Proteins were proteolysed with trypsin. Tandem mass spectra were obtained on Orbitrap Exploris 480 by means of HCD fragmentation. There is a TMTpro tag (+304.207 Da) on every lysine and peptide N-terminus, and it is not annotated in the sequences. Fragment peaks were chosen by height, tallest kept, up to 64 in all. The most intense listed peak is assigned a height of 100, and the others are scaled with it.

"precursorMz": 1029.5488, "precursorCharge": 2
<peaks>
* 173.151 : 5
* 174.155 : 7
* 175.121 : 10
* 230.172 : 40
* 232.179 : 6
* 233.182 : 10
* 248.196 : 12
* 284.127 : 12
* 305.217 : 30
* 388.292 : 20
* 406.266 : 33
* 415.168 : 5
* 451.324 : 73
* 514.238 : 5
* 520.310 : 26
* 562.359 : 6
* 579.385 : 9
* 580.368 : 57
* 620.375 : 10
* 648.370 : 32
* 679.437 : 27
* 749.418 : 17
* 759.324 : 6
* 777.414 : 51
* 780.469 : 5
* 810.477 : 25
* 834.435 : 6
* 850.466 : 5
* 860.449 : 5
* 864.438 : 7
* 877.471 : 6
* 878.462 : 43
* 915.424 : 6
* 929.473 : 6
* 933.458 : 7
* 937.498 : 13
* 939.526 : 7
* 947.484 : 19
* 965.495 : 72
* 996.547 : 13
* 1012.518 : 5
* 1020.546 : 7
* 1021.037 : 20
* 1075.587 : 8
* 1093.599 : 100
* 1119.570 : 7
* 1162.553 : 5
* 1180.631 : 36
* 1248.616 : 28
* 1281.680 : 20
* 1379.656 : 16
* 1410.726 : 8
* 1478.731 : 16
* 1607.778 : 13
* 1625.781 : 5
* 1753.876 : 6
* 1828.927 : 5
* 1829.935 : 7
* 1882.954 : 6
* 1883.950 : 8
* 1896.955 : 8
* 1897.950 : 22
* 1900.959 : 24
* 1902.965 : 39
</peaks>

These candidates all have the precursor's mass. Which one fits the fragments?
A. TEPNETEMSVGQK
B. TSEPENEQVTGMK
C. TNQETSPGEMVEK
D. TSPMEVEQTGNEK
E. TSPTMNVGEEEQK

Candidate C: TNQETSPGEMVEK. Matched b and y ions stand at 4 for A, 3 for B, 21 for C, 5 for D and 4 for E.

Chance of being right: 0.99
Ions assigned: y1+ 451.324, y2+ 580.368, y3+ 679.437, y4+ 810.477, y5+ 939.526, y6+ 996.547, y7+ 1093.599, y8+ 1180.631, y9+ 1281.680, y10+ 1410.726, b1+ 406.266, b2+ 520.310, b3+ 648.370, b4+ 777.414, b5+ 878.462, b6+ 965.495, b8+ 1119.570, b9+ 1248.616, b10+ 1379.656, b11+ 1478.731, b12+ 1607.778, y2-H2O+ 562.359, y7-H2O+ 1075.587, b5-H2O+ 860.449, b6-H2O+ 947.484, a3+ 620.375, a4+ 749.418, a5+ 850.466, a6+ 937.498, precursor-H2O++ 1020.546, precursor-NH3++ 1021.037, int(PGE) 284.127, int(PGEM) 415.168, int(PGEMV) 514.238, whole tag 305.217